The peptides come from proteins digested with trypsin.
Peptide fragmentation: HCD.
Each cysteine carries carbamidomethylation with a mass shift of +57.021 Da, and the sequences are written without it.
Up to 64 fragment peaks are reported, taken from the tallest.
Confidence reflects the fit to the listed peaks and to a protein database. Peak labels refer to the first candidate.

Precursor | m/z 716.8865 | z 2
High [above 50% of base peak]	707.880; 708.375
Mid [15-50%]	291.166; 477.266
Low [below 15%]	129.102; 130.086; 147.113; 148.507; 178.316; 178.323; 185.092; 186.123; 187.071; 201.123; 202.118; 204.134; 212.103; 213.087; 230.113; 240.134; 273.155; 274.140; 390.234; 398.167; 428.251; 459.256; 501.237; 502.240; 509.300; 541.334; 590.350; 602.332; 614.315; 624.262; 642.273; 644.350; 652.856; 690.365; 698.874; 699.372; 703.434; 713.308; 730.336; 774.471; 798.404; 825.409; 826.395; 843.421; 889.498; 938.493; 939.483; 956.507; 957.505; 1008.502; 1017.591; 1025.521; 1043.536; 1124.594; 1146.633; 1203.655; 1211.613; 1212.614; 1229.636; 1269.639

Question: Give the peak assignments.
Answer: 147.113 y1+, 204.134 y2+, 291.166 y3+, 390.234 y4+, 477.266 y5+, 590.350 y6+, 703.434 y7+, 774.471 y8+, 889.498 y9+, 1017.591 y10+, 509.300 y10++, 1146.633 y11+, 1203.655 y12+, 602.332 y12++, 652.856 y13++, 230.113 b2+, 730.336 b7+, 843.421 b8+, 956.507 b9+, 1043.536 b10+, 1229.636 b12+, 129.102 y1-H2O+, 130.086 y1-NH3+, 186.123 y2-H2O+, 273.155 y3-H2O+, 274.140 y3-NH3+, 459.256 y5-H2O+, 212.103 b2-H2O+, 213.087 b2-NH3+, 398.167 b4-H2O+, 642.273 b6-NH3+, 713.308 b7-NH3+, 825.409 b8-H2O+, 826.395 b8-NH3+, 938.493 b9-H2O+, 939.483 b9-NH3+, 1025.521 b10-H2O+, 1124.594 b11-H2O+, 1212.614 b12-NH3+, 1269.639 b13-NH3+, 202.118 a2+, 707.880 precursor-H2O++, 708.375 precursor-NH3++, 187.071 internal GE, 201.123 internal IS, 428.251 internal KDAL

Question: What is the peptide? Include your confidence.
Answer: QTGEKDALISVSGK
P(correct): 99%

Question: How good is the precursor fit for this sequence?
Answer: The m/z calculates to 716.8857, so the error is +1.1 ppm.